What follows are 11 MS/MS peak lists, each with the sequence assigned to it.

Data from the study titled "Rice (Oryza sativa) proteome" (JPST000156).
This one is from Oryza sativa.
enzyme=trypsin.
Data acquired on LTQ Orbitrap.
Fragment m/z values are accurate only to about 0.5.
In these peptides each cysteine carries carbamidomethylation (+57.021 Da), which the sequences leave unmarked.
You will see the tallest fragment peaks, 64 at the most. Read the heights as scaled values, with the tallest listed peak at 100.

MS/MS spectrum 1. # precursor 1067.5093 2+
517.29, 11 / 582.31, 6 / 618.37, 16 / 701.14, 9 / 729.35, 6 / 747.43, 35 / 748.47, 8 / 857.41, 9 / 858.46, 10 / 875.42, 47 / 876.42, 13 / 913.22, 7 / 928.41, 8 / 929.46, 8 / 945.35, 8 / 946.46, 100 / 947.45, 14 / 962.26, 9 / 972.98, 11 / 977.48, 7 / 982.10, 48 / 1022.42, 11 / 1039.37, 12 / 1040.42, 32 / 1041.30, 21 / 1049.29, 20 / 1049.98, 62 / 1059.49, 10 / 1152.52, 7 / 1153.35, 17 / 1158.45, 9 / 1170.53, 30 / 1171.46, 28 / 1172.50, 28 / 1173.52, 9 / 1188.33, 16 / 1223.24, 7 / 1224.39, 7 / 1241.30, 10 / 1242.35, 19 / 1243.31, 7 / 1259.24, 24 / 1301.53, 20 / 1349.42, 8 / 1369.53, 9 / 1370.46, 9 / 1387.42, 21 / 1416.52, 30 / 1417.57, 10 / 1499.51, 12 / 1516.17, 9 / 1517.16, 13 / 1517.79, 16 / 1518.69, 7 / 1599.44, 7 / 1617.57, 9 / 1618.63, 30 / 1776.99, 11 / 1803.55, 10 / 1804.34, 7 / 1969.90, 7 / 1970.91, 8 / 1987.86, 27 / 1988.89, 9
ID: GNWGTTTDEILAQETGEALK (confident, 99%)
Mods: none
Formula: C91H144N24O35
Precursor mass error: -8.7 ppm
Share of listed intensity explained: 69%
Order not fixed by the main ion series: G4-T5, G16-E17, A18-L19
Annotated peaks: 517.29 -> y5+; 618.37 -> y6+; 701.14 -> b7-NH3+; 729.35 -> y7-H2O+; 747.43 -> y7+; 748.47 -> y7+ iso1; 857.41 -> y8-H2O+; 858.46 -> y8-NH3+; 875.42 -> y8+; 876.42 -> y8+ iso1; 928.41 -> y9-H2O+; 945.35 -> b9-NH3+; 946.46 -> y9+; 947.45 -> y9+ iso1; 962.26 -> b9+; 972.98 -> y18-H2O++; 982.10 -> y18++; 1039.37 -> y19++; 1059.49 -> y10+; 1170.53 -> b11-H2O+; 1172.50 -> y11+; 1173.52 -> y11+ iso1; 1188.33 -> b11+; 1242.35 -> b12-NH3+; 1243.31 -> b12-NH3+ iso1; 1301.53 -> y12+; 1369.53 -> b13-H2O+; 1370.46 -> b13-H2O+ iso1; 1387.42 -> b13+; 1416.52 -> y13+; 1417.57 -> y13+ iso1; 1499.51 -> b14-NH3+ or y14-H2O+; 1517.79 -> y14+; 1518.69 -> y14+ iso1; 1599.44 -> b15-H2O+; 1617.57 -> b15+; 1618.63 -> y15+; 1776.99 -> y17+; 1803.55 -> b17+; 1969.90 -> b19-H2O+; 1987.86 -> b19+; 1988.89 -> b19+ iso1

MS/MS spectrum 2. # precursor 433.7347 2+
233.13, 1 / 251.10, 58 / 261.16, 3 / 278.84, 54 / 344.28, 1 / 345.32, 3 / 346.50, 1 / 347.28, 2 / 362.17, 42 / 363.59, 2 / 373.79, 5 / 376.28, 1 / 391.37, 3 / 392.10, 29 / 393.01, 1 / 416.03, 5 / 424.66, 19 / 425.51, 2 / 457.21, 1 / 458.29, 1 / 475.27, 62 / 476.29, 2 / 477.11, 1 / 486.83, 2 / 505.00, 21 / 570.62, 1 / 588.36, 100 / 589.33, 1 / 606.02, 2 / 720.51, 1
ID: DYLITNK (confident, 99%)
Mods: none
Formula: C39H63N9O13
Precursor mass error: +0.4 ppm
Share of listed intensity explained: 92%
Protein match: Probable nucleoredoxin 1-2 (Os03g0405900, Q7Y0F2)
Location: 186-192
Order not fixed by the main ion series: D1-Y2, T5-K7
Annotated peaks: 251.10 -> a2+; 278.84 -> b2+; 345.32 -> y3-NH3+; 362.17 -> y3+; 392.10 -> b3+; 393.01 -> b3+ iso1; 424.66 -> parent-H2O++; 475.27 -> y4+; 476.29 -> y4+ iso1; 505.00 -> b4+; 588.36 -> y5+; 589.33 -> y5+ iso1

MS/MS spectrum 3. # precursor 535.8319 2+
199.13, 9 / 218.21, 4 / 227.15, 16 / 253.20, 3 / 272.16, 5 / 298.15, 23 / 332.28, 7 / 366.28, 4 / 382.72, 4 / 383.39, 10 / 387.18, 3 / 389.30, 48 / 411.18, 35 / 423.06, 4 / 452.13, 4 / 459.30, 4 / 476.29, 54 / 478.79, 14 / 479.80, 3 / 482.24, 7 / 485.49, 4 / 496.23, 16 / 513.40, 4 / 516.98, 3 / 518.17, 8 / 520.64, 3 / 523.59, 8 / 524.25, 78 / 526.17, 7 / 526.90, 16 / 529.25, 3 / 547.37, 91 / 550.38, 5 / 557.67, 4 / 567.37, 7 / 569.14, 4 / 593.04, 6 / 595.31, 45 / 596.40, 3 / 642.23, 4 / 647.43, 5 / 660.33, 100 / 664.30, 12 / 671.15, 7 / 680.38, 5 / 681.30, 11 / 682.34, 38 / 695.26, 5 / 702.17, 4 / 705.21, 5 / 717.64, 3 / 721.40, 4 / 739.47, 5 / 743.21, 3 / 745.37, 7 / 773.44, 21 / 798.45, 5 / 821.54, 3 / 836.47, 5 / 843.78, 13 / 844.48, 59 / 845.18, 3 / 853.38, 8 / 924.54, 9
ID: LLALLASGNAK (confident, 99%)
Mods: none
Formula: C48H87N13O14
Precursor mass error: -0.3 ppm
Share of listed intensity explained: 77%
Order not fixed by the main ion series: none
Annotated peaks: 199.13 -> a2+; 218.21 -> y2+; 227.15 -> b2+; 298.15 -> b3+; 332.28 -> y3+; 383.39 -> a4+; 389.30 -> y4+; 411.18 -> b4+; 476.29 -> y5+; 524.25 -> b5+; 526.90 -> parent-H2O++; 529.25 -> y6-H2O+; 547.37 -> y6+; 595.31 -> b6+; 596.40 -> b6+ iso1; 642.23 -> y7-H2O+; 660.33 -> y7+; 664.30 -> b7-H2O+; 682.34 -> b7+; 721.40 -> b8-H2O+; 739.47 -> b8+; 773.44 -> y8+; 836.47 -> b9-NH3+; 844.48 -> y9+; 853.38 -> b9+; 924.54 -> b10+

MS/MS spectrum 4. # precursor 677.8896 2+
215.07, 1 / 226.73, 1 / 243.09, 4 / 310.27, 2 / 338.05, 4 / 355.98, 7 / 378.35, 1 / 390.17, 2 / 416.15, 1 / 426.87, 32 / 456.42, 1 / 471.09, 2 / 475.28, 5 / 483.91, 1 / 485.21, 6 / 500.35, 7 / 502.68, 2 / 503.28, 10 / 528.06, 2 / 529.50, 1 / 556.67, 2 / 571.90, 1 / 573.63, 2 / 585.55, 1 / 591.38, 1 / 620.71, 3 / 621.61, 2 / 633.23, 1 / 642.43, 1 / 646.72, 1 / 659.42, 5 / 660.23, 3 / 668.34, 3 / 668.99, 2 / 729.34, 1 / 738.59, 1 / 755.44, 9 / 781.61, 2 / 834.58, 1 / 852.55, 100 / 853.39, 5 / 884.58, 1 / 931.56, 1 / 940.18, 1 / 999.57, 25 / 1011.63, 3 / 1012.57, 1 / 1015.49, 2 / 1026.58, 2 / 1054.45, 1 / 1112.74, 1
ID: ELIFPPELQLR (confident, 99%)
Mods: none
Formula: C64H103N15O17
Precursor mass error: -0.7 ppm
Share of listed intensity explained: 72%
Order not fixed by the main ion series: E1-L2, P6-R11
Annotated peaks: 243.09 -> b2+; 426.87 -> y7++; 475.28 -> a4+; 485.21 -> b4-H2O+; 500.35 -> y8++; 503.28 -> b4+; 755.44 -> y6+; 852.55 -> y7+; 853.39 -> y7+ iso1; 999.57 -> y8+

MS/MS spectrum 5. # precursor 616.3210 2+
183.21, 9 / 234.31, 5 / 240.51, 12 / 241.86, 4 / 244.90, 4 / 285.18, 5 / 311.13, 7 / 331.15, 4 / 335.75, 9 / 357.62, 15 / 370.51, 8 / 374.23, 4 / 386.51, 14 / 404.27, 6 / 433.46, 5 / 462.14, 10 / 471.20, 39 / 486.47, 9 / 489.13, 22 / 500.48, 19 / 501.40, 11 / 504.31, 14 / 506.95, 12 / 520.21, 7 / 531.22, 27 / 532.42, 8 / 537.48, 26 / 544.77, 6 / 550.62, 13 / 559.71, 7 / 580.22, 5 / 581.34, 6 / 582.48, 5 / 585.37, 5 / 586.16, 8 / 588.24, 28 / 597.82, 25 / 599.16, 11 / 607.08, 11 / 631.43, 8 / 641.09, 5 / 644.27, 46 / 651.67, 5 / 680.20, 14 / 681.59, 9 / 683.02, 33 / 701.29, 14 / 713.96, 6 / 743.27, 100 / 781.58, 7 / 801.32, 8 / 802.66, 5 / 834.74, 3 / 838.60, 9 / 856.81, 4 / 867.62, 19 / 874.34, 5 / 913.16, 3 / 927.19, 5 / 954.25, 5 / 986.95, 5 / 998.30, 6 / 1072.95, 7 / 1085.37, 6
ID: GTCGIVLPEASK (confident, 99%)
Mods: only the fixed ones
Formula: C52H90N14O18S
Precursor mass error: -0.3 ppm
Share of listed intensity explained: 42%
Order not fixed by the main ion series: G1-T2, C3-I5, P8-A10
Annotated peaks: 471.20 -> b5-H2O+; 489.13 -> b5+; 531.22 -> y5+; 532.42 -> y5+ iso1; 537.48 -> y10++; 588.24 -> b6+; 607.08 -> parent-H2O++; 644.27 -> y6+; 701.29 -> b7+; 743.27 -> y7+; 998.30 -> b10+; 1085.37 -> b11+

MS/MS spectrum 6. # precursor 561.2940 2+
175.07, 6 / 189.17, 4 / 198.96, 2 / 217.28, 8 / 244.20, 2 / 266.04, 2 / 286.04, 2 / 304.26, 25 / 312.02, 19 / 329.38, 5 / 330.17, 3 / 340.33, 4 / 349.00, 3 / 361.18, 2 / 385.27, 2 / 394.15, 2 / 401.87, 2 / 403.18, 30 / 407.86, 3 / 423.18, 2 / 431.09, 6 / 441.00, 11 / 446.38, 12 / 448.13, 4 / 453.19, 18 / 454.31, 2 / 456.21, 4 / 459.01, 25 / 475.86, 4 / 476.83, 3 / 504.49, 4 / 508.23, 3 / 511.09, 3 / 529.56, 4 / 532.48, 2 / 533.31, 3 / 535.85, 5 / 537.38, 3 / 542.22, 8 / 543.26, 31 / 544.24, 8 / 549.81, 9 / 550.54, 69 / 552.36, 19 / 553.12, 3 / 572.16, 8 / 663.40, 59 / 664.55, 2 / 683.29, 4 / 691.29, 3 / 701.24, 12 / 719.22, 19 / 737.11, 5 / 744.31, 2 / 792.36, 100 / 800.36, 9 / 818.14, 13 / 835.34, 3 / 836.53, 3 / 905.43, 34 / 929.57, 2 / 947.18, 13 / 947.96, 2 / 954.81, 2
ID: DTIELFVER (confident, 99%)
Mods: none
Formula: C50H80N12O17
Precursor mass error: -2.7 ppm
Share of listed intensity explained: 74%
Order not fixed by the main ion series: D1-T2
Annotated peaks: 175.07 -> y1+; 189.17 -> a2+; 198.96 -> b2-H2O+; 217.28 -> b2+; 286.04 -> y2-H2O+; 304.26 -> y2+; 312.02 -> b3-H2O+; 403.18 -> y3+; 441.00 -> b4-H2O+; 453.19 -> y7++; 459.01 -> b4+; 550.54 -> y4+; 552.36 -> parent-H2O++; 572.16 -> b5+; 663.40 -> y5+; 664.55 -> y5+ iso1; 691.29 -> a6+; 701.24 -> b6-H2O+; 719.22 -> b6+; 792.36 -> y6+; 800.36 -> b7-H2O+; 818.14 -> b7+; 905.43 -> y7+; 947.18 -> b8+

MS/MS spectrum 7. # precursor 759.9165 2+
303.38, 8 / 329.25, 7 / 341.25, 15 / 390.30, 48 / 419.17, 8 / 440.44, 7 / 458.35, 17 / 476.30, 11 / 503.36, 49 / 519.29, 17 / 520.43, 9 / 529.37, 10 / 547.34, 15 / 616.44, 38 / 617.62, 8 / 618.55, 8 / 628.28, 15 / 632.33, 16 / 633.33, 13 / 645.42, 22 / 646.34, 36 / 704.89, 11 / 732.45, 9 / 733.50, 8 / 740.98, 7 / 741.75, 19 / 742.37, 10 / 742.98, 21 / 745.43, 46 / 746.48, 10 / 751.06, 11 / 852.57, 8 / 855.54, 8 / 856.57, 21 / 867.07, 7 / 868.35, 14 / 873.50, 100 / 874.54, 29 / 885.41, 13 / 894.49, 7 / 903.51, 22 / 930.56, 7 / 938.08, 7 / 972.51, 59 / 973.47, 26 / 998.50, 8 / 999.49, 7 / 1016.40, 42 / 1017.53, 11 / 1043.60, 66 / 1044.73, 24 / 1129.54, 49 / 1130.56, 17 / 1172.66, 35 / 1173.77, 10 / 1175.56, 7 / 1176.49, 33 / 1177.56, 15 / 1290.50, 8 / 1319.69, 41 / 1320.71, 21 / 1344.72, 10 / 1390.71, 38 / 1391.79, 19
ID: KAFEAVQELLSQR (confident, 99%)
Mods: none
Formula: C67H111N19O21
Precursor mass error: -1.1 ppm
Share of listed intensity explained: 75%
Order not fixed by the main ion series: S11-Q12
Annotated peaks: 329.25 -> b3-H2O+; 390.30 -> y3+; 458.35 -> b4-H2O+; 476.30 -> b4+; 503.36 -> y4+; 519.29 -> a5+; 529.37 -> b5-H2O+; 547.34 -> b5+; 616.44 -> y5+; 617.62 -> y5+ iso1; 628.28 -> b6-H2O+; 646.34 -> b6+; 745.43 -> y6+; 746.48 -> y6+ iso1; 751.06 -> parent-H2O++; 855.54 -> y7-H2O+; 873.50 -> y7+; 874.54 -> y7+ iso1; 885.41 -> b8-H2O+; 903.51 -> b8+; 972.51 -> y8+; 973.47 -> y8+ iso1; 998.50 -> b9-H2O+; 1016.40 -> b9+; 1017.53 -> b9+ iso1; 1043.60 -> y9+; 1044.73 -> y9+ iso1; 1129.54 -> b10+; 1130.56 -> b10+ iso1; 1172.66 -> y10+; 1173.77 -> y10+ iso1; 1319.69 -> y11+; 1320.71 -> y11+ iso1; 1344.72 -> b12+; 1390.71 -> y12+; 1391.79 -> y12+ iso1

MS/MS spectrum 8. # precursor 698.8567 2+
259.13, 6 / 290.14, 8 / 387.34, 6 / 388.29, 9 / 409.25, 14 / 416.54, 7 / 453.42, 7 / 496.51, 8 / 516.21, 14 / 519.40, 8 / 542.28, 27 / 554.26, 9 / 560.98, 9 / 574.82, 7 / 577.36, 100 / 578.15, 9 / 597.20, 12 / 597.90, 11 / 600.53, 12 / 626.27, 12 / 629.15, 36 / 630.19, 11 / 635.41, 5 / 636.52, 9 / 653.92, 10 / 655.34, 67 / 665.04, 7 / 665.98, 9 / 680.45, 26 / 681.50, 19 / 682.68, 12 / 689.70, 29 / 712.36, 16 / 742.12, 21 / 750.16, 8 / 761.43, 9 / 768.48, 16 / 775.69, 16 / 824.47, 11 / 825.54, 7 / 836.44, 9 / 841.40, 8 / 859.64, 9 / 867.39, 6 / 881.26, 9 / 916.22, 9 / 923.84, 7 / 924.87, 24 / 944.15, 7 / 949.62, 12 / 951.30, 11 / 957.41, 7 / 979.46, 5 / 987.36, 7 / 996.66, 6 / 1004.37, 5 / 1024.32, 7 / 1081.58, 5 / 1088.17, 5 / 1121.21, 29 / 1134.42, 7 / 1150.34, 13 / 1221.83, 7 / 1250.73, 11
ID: (-17.03)-QFEQLILHEEK (confident, 99%)
Mods: cyclisation to pyroglutamate on the N-terminus
Formula: C64H97N15O20
Precursor mass error: -3.3 ppm
Share of listed intensity explained: 25%
Order not fixed by the main ion series: Q1-E3, H8-E10
Annotated peaks: 388.29 -> b3+; 516.21 -> b4+; 542.28 -> y4+; 629.15 -> b5+; 630.19 -> b5+ iso1; 655.34 -> y5+; 689.70 -> parent-H2O++; 768.48 -> y6+; 1250.73 -> b10+

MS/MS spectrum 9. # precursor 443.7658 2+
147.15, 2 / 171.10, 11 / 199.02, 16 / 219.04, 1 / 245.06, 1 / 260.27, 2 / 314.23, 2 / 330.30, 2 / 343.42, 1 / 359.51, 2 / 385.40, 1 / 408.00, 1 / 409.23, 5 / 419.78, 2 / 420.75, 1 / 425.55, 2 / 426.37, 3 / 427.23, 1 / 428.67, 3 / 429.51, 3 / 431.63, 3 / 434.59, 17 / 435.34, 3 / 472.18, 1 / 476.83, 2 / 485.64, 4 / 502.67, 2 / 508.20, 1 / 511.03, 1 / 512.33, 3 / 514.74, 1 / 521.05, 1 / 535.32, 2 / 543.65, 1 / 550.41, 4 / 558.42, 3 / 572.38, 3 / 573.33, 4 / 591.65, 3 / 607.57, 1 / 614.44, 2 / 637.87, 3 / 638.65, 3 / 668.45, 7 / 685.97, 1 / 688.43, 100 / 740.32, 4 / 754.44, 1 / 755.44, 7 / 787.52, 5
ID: VVDAELIK (confident, 99%)
Mods: none
Formula: C40H71N9O13
Precursor mass error: -0.1 ppm
Share of listed intensity explained: 61%
Order not fixed by the main ion series: A4-I7
Annotated peaks: 171.10 -> a2+; 199.02 -> b2+; 434.59 -> parent-H2O++; 573.33 -> y5+; 688.43 -> y6+; 740.32 -> b7+; 787.52 -> y7+

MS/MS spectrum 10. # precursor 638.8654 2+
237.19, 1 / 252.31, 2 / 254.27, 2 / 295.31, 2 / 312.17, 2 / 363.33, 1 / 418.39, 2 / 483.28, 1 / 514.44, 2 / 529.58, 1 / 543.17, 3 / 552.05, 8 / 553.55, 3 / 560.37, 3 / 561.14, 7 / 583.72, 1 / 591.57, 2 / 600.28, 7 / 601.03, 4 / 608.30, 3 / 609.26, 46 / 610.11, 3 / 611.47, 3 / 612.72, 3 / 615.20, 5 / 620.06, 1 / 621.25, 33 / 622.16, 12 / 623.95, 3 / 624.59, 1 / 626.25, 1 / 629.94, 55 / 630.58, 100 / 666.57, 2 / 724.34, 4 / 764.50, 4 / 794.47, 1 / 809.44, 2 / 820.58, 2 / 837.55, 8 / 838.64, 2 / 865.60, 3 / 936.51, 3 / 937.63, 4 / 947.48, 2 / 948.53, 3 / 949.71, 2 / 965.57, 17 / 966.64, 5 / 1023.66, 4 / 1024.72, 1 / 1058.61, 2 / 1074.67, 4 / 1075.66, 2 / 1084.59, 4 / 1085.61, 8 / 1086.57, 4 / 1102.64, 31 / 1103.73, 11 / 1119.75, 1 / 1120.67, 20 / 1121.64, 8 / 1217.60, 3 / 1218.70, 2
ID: RPSAAQLLQHR (confident, 99%)
Mods: none
Formula: C54H93N21O15
Precursor mass error: +0.2 ppm
Share of listed intensity explained: 43%
Order not fixed by the main ion series: none
Annotated peaks: 237.19 -> b2-NH3+; 254.27 -> b2+; 312.17 -> y2+; 483.28 -> b5+; 611.47 -> b6+; 629.94 -> parent-H2O++; 724.34 -> b7+; 837.55 -> b8+; 838.64 -> b8+ iso1; 865.60 -> y7+; 936.51 -> y8+; 937.63 -> a9+; 948.53 -> b9-NH3+; 949.71 -> b9-NH3+ iso1; 965.57 -> b9+; 966.64 -> b9+ iso1; 1023.66 -> y9+; 1024.72 -> y9+ iso1; 1074.67 -> a10+; 1084.59 -> b10-H2O+; 1085.61 -> b10-NH3+; 1086.57 -> b10-NH3+ iso1; 1102.64 -> b10+; 1103.73 -> b10+ iso1; 1120.67 -> y10+; 1121.64 -> y10+ iso1

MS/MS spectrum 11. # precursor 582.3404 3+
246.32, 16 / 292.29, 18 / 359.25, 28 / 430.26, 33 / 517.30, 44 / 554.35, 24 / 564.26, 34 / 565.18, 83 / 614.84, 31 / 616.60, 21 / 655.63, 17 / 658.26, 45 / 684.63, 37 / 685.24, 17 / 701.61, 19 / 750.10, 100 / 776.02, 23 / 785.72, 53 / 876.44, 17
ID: VQAPTSALTFLVSALAR (fairly confident, 90%)
Mods: none
Formula: C79H133N21O23
Precursor mass error: +6.3 ppm
Share of listed intensity explained: 56%
Protein match: Uncharacterized protein (OsJ_04408, A0A8J8YPD7)
Location: 324-340
Order not fixed by the main ion series: V1-T9, F10-L11
Annotated peaks: 246.32 -> y2+; 359.25 -> y3+; 430.26 -> y4+; 517.30 -> y5+; 565.18 -> b11++; 614.84 -> b12++; 616.60 -> y6+ or y12-NH3++; 658.26 -> b13++; 785.72 -> b16++; 876.44 -> y8+